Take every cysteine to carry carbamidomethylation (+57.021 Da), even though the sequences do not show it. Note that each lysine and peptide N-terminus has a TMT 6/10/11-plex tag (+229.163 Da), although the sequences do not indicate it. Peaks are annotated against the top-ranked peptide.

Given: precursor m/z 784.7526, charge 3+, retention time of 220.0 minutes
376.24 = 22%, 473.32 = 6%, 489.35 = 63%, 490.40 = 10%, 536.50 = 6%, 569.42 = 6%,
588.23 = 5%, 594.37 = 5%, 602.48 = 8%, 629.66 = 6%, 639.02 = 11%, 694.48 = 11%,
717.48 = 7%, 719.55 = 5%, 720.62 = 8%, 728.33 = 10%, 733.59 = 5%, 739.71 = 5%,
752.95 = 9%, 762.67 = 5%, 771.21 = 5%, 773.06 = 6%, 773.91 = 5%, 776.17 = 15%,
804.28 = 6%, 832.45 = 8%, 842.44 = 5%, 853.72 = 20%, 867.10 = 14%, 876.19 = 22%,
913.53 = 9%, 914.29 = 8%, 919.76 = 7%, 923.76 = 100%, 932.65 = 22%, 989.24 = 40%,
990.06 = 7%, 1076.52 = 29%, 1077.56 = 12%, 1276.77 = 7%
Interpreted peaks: b15-H2O^2 (923.76); y2 (489.35); b16^2 (989.24); b8 (1076.52); b15^2 (932.65); b14^2 (876.19); y1 (376.24); b14-H2O^2 (867.10); b8 iso1 (1077.56); y9^2 (639.02); y2 iso1 (490.40); b7 (913.53); y3 (602.48); y10^2 (720.62); b13^2 (832.45); b11^2 (717.48); y9 (1276.77); b6 (842.44); a4 (594.37)
Top candidate: ATGYGYAYPFLDDSIIK
Match confidence: near certain, 99%
Alternatives: none in contention
Molecular formula: C106[13C]8H168N20[15N]2O31
Calculated monoisotopic mass: 2351.2455 Da
Precursor mass error: -4.0 ppm
Intensity explained: 72%
Bonds covered: 8 of 16
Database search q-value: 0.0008
Protein: Flavin-containing monooxygenase 3 (Fmo3, Q9EQ76)
Protein's organism: Rattus norvegicus
Observed mass: 2351.236 Da

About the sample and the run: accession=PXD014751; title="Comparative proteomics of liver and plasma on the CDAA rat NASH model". In terms of species, the sample is from Rattus norvegicus. Digested with trypsin. MS instrument: Orbitrap Fusion Lumos | fragmentation: CID. Expect fragment mass errors of up to 0.5 m/z.